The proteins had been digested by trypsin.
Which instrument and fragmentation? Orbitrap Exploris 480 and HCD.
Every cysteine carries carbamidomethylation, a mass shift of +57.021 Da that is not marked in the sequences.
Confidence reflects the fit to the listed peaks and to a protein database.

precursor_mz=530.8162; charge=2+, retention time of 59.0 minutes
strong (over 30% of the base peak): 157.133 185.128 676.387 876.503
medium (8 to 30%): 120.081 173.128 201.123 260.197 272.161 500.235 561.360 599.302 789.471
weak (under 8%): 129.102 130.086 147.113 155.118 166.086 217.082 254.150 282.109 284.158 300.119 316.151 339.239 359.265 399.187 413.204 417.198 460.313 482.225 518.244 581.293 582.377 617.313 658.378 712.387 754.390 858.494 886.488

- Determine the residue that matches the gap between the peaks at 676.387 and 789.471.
  The match is leucine or isoleucine (L/I): gap 113.084, residue mass 113.084.

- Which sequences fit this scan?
  ALSLDTTVLK [99%]

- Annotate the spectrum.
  {"129.102": "y(1)-H2O", "130.086": "y(1)-NH3", "147.113": "y(1)", "157.133": "a(2)", "173.128": "int LS-CO", "185.128": "b(2)", "201.123": "int LS", "217.082": "int DT", "254.150": "b(3)-H2O", "260.197": "y(2)", "272.161": "b(3)", "316.151": "int SLD", "359.265": "y(3)", "417.198": "int SLDT", "460.313": "y(4)", "561.360": "y(5)", "658.378": "y(6)-H2O", "676.387": "y(6)", "789.471": "y(7)", "858.494": "y(8)-H2O", "876.503": "y(8)"}

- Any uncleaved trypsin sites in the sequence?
  No, none.

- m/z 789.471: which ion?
  At m/z 789.471: y(7), corresponding to the last 7 residues (LDTTVLK), charge 1+.